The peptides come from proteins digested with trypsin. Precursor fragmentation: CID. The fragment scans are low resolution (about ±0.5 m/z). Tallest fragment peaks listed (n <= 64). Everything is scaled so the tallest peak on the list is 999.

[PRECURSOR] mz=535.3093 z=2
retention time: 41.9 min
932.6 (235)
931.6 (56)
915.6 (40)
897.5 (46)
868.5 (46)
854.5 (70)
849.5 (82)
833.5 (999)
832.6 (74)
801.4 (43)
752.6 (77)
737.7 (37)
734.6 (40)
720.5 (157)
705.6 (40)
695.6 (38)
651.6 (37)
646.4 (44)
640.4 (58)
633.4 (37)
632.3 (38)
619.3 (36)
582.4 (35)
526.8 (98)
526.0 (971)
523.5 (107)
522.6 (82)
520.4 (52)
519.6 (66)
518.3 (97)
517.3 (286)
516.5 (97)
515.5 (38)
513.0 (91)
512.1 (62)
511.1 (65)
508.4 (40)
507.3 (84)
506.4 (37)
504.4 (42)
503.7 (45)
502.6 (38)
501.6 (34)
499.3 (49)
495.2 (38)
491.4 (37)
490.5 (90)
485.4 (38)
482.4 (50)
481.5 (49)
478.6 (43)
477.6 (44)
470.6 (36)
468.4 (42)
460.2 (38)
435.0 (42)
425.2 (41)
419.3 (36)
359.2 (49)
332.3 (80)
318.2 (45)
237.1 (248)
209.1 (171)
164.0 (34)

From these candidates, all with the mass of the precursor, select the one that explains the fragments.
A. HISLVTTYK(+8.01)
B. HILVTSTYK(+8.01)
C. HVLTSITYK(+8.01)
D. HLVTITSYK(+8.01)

Answer C: HVLTSITYK(+8.01).

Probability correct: 99%
Interpreted peaks: {"y2 +YK(+8.01)": 318.2, "y3 +T": 419.3, "y6 +TSI": 720.5, "y7 +L": 833.5, "y8 +V": 932.6, "b2 +HV": 237.1, "b6": 651.6, "b7 +T": 752.6, "b3-H2O": 332.3, "b8-H2O": 897.5, "a2": 209.1, "parent-H2O^2+": 526.0}